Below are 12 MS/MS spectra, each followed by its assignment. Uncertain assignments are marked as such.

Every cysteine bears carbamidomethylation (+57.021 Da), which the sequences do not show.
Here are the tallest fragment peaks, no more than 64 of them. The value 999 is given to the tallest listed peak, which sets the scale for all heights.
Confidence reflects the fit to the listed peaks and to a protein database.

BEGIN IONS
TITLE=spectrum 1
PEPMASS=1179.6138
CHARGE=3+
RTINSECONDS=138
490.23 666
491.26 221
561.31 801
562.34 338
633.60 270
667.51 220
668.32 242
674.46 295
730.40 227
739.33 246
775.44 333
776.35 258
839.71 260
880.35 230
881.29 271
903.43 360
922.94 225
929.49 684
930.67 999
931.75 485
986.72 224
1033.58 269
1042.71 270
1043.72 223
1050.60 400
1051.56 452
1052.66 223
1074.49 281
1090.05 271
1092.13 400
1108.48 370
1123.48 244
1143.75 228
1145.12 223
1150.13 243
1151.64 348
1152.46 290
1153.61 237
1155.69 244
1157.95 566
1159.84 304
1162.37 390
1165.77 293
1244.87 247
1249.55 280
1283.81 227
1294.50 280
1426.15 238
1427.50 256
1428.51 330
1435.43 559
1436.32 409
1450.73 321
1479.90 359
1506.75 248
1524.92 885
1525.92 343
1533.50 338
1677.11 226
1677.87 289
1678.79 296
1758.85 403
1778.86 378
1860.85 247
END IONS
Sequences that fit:
1) DQLN(+0.98)PVPAM(+15.99)LLGALNLTPIEVAQAFQTIASGGNR (confidence 40%)
2) DQ(+0.98)LNPVPAM(+15.99)LLGALNLTPIEVAQAFQTIASGGNR (confidence 35%)
3) anything else (confidence 25%)
The peaks do not settle the modification site.
Peak labels for the leading candidate: 490.23 is y5+ | 491.26 is y5+ isotope | 561.31 is y6+ | 562.34 is y6+ isotope | 668.32 is b6+ | 674.46 is y7+ | 775.44 is y8+ | 880.35 is y17++ | 903.43 is y9+ | 929.49 is b18-H2O++ | 930.67 is y18++ | 1033.58 is y10-NH3+ | 1050.60 is y10+ | 1155.69 is y23-H2O++ | 1249.55 is y12+ | 1435.43 is y28++ | 1450.73 is b14+ | 1479.90 is b28-H2O++ | 1533.50 is y30++ | 1677.87 is b16+ | 1678.79 is b16+ isotope | 1758.85 is y17+ | 1778.86 is b17+

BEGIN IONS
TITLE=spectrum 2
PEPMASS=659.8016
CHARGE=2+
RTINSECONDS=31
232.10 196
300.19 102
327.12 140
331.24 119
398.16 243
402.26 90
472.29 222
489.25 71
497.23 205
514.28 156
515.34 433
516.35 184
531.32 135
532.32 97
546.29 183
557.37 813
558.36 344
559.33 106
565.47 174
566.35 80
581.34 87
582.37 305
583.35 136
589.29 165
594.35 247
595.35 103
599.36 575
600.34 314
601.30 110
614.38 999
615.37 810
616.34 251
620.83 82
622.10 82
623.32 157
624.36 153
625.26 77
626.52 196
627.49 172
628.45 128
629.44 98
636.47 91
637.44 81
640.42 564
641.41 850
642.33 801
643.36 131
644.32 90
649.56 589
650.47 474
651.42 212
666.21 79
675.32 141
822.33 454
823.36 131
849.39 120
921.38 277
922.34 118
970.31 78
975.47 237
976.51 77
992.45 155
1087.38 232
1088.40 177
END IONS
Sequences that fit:
1) (+26.02)-DNAAVM(+15.99)EGSAVGR (confidence 80%)
2) anything else (confidence 20%)
Peak labels: 232.10 is y2+ | 327.12 is b3+ | 331.24 is y3+ | 398.16 is b4+ | 402.26 is y4+ | 489.25 is y5+ | 497.23 is b5+ | 546.29 is y6+ | 589.29 is y12++ | 675.32 is y7+ | 822.33 is y8+ | 823.36 is y8+ isotope | 921.38 is y9+ | 922.34 is y9+ isotope | 970.31 is b10-H2O+ | 975.47 is y10-NH3+ | 976.51 is y10-NH3+ isotope | 992.45 is y10+ | 1087.38 is b11+ | 1088.40 is b11+ isotope

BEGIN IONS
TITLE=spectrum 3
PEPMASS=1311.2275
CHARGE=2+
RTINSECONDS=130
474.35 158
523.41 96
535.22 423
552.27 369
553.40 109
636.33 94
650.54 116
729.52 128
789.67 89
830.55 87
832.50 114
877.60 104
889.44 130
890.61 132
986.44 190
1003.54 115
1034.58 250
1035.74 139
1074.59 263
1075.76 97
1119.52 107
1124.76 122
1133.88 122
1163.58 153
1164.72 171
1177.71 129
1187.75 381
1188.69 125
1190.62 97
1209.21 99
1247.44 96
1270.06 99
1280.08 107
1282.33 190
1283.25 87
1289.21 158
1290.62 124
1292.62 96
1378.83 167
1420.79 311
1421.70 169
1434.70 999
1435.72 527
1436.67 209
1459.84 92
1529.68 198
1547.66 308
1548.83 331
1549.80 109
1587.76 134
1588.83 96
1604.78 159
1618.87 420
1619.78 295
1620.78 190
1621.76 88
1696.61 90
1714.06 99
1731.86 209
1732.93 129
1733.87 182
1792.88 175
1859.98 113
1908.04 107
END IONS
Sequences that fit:
1) LGANPVPLQLAIGAE(+14.02)EGFTGVVDLVK (confidence 40%)
2) LGANPVPLQLAIGAEE(+14.02)GFTGVVDLVK (confidence 35%)
3) anything else (confidence 25%)
The peaks do not settle the modification site.
Peak labels for the leading candidate: 474.35 is y4+ | 535.22 is b6-NH3+ | 552.27 is b6+ | 553.40 is b6+ isotope | 729.52 is y7+ | 830.55 is y8+ | 890.61 is b9+ | 986.44 is b10-NH3+ | 1003.54 is b10+ | 1034.58 is y10+ | 1035.74 is y10+ isotope | 1074.59 is b11+ | 1075.76 is b11+ isotope | 1124.76 is y22-H2O++ | 1133.88 is y22++ | 1163.58 is y11+ | 1187.75 is b12+ | 1188.69 is b12+ isotope | 1190.62 is y23++ | 1434.70 is y14+ | 1435.72 is y14+ isotope | 1547.66 is y15+ | 1548.83 is y15+ isotope | 1587.76 is b16+ | 1588.83 is b16+ isotope | 1618.87 is y16+ | 1619.78 is y16+ isotope | 1731.86 is y17+ | 1732.93 is y17+ isotope | 1859.98 is y18+

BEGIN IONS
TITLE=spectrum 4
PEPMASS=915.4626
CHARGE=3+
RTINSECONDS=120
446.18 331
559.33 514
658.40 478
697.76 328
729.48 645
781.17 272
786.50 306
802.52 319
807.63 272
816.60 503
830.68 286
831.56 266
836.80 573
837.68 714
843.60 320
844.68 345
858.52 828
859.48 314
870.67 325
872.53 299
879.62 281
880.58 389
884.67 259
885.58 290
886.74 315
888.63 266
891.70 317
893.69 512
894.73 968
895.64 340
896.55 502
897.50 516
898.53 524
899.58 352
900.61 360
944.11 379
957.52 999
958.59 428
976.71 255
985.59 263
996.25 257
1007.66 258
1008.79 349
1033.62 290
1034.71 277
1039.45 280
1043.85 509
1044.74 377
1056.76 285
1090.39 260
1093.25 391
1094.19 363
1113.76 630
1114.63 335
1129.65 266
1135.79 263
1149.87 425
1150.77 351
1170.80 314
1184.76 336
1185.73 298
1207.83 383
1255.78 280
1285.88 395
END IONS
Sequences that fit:
1) FSPGYMAMTHNLPIAGVVEAVIDGVR (confidence 55%)
2) FSPGYMAM(+15.99)AHQLPIAGVVEAVIDGVR (confidence 15%)
3) FSP(+15.99)GYMAMAHQLPIAGVVEAVIDGVR (confidence 15%)
4) FSPGYM(+15.99)AMAHQLPIAGVVEAVIDGVR (confidence 5%)
Peak labels for the leading candidate: 446.18 is y4+ | 559.33 is y5+ | 658.40 is y6+ | 729.48 is y7+ | 781.17 is b14++ | 807.63 is b15-H2O++ | 816.60 is b15++ | 858.52 is y8+ | 859.48 is y8+ isotope | 885.58 is b17-H2O++ or b8+ | 894.73 is b17++ | 944.11 is b18++ | 957.52 is y9+ | 958.59 is y9+ isotope | 996.25 is y19++ | 1008.79 is b19++ | 1056.76 is y10+ | 1113.76 is y11+ | 1114.63 is y11+ isotope | 1184.76 is y12+ | 1185.73 is y12+ isotope | 1207.83 is b23++ | 1255.78 is y24++ | 1285.88 is b25++

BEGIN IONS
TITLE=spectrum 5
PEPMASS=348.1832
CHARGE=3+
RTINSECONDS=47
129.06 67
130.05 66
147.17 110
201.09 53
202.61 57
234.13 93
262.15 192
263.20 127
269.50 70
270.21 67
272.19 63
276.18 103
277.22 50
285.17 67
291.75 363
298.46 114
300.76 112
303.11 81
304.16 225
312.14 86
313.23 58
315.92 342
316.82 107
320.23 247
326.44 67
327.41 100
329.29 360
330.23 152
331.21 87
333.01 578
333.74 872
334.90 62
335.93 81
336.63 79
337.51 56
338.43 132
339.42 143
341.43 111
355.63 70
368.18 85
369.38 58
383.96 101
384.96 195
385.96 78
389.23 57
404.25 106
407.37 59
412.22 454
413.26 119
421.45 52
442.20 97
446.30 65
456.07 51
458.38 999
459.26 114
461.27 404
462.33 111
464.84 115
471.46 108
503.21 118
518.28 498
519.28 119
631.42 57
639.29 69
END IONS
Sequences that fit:
1) (+26.02)-TFHIGGAASR (confidence 80%)
2) anything else (confidence 20%)
Peak labels: 202.61 is y4++ | 262.15 is y2+ | 291.75 is b5++ | 315.92 is y7++ | 320.23 is b6++ | 333.01 is y3+ | 355.63 is b7++ | 384.96 is y8++ | 404.25 is y4+ | 412.22 is b3+ | 413.26 is b3+ isotope | 458.38 is y9++ | 461.27 is y5+ | 462.33 is y5+ isotope | 518.28 is y6+ | 519.28 is y6+ isotope | 631.42 is y7+ | 639.29 is b6+

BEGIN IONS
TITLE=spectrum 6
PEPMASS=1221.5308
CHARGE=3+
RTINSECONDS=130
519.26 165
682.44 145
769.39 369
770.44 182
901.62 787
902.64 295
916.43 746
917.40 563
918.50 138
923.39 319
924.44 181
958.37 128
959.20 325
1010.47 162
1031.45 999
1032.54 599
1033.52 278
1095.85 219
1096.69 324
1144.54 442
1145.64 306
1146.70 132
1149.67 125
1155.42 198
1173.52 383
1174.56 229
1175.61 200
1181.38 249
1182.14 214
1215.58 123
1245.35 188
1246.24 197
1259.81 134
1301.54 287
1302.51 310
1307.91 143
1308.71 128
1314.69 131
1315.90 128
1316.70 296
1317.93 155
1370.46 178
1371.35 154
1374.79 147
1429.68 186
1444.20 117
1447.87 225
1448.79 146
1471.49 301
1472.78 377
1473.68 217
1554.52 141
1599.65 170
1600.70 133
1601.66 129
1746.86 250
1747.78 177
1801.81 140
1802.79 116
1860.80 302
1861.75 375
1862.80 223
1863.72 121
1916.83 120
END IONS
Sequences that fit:
1) HDTSDYGFSYGAGLQFNPM(+15.99)EN(+0.98)VALDFSYEQSR (confidence 80%)
2) anything else (confidence 20%)
Peak labels: 519.26 is y4+ | 682.44 is y5+ | 769.39 is y6+ | 770.44 is y6+ isotope | 916.43 is y7+ | 923.39 is b8+ | 924.44 is b8+ isotope | 959.20 is y16++ | 1010.47 is b9+ | 1031.45 is y8+ | 1096.69 is y18++ | 1144.54 is y9+ | 1145.64 is y9+ isotope | 1155.42 is b10-H2O+ | 1173.52 is b10+ | 1174.56 is b10+ isotope | 1181.38 is y20++ | 1215.58 is y10+ | 1301.54 is b12+ | 1314.69 is y11+ | 1316.70 is b24++ | 1370.46 is y24++ | 1429.68 is y12+ | 1444.20 is y25++ | 1447.87 is b26++ | 1471.49 is b14+ | 1472.78 is y26++ | 1554.52 is y27++ | 1599.65 is b15+ | 1600.70 is b15+ isotope | 1746.86 is b16+ | 1747.78 is b16+ isotope | 1802.79 is y15+ | 1860.80 is b17+ | 1861.75 is b17+ isotope | 1916.83 is y16+

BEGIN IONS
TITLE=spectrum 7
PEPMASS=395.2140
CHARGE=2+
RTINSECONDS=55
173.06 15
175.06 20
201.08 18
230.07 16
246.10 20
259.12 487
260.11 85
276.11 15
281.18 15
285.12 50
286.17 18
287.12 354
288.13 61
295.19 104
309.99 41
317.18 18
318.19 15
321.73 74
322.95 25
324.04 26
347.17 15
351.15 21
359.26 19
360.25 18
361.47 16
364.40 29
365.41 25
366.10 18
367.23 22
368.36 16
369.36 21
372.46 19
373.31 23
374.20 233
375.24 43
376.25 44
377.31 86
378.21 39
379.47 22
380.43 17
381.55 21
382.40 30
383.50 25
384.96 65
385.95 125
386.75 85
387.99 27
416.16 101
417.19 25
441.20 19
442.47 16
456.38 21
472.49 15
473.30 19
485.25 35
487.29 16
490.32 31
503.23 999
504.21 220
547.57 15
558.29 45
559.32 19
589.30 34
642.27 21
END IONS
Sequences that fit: unassigned

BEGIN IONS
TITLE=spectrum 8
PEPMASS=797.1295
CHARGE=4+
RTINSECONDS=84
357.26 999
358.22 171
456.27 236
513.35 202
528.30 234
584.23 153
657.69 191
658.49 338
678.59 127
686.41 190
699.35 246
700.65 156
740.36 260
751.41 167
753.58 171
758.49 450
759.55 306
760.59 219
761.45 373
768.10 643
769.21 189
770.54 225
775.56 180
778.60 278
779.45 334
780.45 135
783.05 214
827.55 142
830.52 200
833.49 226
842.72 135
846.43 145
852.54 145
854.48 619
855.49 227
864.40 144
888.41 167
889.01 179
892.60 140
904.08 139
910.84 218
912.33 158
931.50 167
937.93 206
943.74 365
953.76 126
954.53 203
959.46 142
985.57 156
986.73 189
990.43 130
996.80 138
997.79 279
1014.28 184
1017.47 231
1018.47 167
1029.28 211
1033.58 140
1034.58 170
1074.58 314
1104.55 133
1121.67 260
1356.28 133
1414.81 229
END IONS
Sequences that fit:
1) VVSEITESN(+0.98)GSSSMASVCGASLALM(+15.99)DAGVPIK as its M+1 isotope (confidence 80%)
2) VVSEITESNGSSSMASVCGASLALM(+15.99)DAGVPIK as its M+2 isotope (confidence 5%)
3) anything else (confidence 15%)
Either deamidation, or the instrument picked a heavier isotope.
Peak labels for the leading candidate: 357.26 is y3+ | 358.22 is y3+ isotope | 456.27 is y4+ | 513.35 is y5+ | 528.30 is b5+ | 584.23 is y6+ | 699.35 is y7+ | 740.36 is b7-H2O+ | 758.49 is b7+ | 775.56 is b16-H2O++ | 846.43 is y8+ | 888.41 is y18++ | 959.46 is y9+ | 997.79 is y20++ | 1017.47 is b10+ | 1018.47 is b10+ isotope | 1104.55 is b11+ | 1356.28 is b28-H2O++ | 1414.81 is b29++

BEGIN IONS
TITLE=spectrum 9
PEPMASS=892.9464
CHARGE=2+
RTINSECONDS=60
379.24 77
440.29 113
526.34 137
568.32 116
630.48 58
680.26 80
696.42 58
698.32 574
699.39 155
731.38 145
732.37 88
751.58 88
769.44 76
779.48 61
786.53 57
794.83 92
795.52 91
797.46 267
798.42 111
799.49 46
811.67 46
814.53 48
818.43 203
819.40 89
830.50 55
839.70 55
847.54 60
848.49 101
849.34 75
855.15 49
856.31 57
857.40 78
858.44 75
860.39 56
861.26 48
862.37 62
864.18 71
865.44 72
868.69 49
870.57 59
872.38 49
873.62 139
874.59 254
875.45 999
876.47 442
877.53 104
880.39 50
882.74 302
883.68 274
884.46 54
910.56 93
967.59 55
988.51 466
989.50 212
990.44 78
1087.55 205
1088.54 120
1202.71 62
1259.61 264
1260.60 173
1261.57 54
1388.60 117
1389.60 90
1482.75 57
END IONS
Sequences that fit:
1) (+26.02)-VASIEGDVLGSYQHGAR (confidence 45%)
2) (+26.02)-VASLEGDVLGSYQHGAR (confidence 45%)
The I/L forms fit the peaks equally well.
Peak labels for the leading candidate: 379.24 is b4-H2O+ | 440.29 is y4+ | 526.34 is b5+ | 568.32 is y5+ | 630.48 is y12++ | 680.26 is b7-H2O+ | 698.32 is b7+ | 699.39 is b7+ isotope | 731.38 is y6+ | 732.37 is y6+ isotope | 751.58 is y14++ | 769.44 is a8+ | 779.48 is b8-H2O+ | 794.83 is y15++ | 797.46 is b8+ | 798.42 is b8+ isotope | 818.43 is y7+ | 819.40 is y7+ isotope | 830.50 is y16++ | 857.40 is y8-H2O+ | 875.45 is y8+ | 876.47 is y8+ isotope | 910.56 is b9+ | 967.59 is b10+ | 988.51 is y9+ | 989.50 is y9+ isotope | 1087.55 is y10+ | 1088.54 is y10+ isotope | 1202.71 is y11+ | 1259.61 is y12+ | 1260.60 is y12+ isotope | 1388.60 is y13+ | 1389.60 is y13+ isotope | 1482.75 is b14+

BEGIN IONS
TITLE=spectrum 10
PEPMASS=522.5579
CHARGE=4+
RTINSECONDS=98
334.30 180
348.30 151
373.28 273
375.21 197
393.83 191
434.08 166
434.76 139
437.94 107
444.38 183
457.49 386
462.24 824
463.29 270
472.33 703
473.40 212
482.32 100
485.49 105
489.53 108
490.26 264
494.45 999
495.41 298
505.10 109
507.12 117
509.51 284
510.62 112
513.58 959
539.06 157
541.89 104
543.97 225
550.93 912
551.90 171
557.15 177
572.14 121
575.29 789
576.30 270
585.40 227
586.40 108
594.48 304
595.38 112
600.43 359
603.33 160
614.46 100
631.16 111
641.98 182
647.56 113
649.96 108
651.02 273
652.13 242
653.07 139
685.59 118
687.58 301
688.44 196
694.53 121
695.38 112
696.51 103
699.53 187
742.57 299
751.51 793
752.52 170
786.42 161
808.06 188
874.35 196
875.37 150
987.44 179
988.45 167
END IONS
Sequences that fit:
1) LNKEPIVEYLTSNIVLLK as its M+1 isotope (confidence 99%)
Cleavages seen: 9 of 17
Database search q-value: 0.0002
Peak labels: 348.30 is b6++ | 373.28 is y3+ | 462.24 is b8++ | 472.33 is y4+ | 473.40 is y4+ isotope | 543.97 is b9++ | 585.40 is y5+ | 586.40 is y5+ isotope | 600.43 is b10++ | 651.02 is b11++ | 694.53 is b12++ | 699.53 is y6+ | 751.51 is b13++ | 786.42 is y7+ | 808.06 is b14++

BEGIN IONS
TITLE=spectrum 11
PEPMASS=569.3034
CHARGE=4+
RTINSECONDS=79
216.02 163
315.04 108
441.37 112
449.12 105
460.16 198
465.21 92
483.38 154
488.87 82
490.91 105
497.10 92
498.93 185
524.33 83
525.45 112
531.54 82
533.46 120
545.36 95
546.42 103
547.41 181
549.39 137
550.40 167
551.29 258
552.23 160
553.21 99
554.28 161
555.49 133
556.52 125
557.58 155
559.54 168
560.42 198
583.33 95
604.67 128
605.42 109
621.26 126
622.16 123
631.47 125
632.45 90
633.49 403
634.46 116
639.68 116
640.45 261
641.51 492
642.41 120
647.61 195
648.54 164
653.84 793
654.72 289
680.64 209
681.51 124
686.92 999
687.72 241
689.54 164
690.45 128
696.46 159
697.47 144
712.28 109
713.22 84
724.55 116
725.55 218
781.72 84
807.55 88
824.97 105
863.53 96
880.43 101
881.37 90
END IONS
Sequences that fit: unassigned

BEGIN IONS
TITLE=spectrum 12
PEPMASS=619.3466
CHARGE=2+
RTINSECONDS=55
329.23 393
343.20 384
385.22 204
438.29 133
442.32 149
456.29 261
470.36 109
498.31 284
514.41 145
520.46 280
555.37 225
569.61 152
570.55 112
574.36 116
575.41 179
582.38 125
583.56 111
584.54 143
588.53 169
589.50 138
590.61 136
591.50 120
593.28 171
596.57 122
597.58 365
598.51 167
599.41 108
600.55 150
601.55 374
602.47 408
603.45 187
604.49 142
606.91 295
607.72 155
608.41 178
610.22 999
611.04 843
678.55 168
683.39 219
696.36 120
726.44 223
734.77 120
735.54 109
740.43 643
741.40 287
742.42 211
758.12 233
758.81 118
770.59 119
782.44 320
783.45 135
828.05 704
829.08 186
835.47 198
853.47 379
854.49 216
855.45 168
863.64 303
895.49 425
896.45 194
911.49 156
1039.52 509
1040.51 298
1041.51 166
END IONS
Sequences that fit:
1) (+42.01)-DGQIVLNIAPR (confidence 45%)
2) anything else (confidence 55%)
Peak labels: 343.20 is y3+ | 438.29 is y4-H2O+ or b4-H2O+ | 456.29 is y4+ or b4+ | 555.37 is b5+ | 610.22 is precursor-H2O++ | 683.39 is y6+ | 782.44 is y7+ | 783.45 is y7+ isotope | 895.49 is y8+ or b8+

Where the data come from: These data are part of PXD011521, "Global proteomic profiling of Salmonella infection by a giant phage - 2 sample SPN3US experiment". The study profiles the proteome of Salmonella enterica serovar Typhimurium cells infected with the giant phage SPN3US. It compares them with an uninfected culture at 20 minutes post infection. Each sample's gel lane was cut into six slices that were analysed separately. Peptides were generated by digestion with trypsin. Instrument for these spectra: LTQ Orbitrap Velos. Fragment m/z values are accurate only to about 0.5.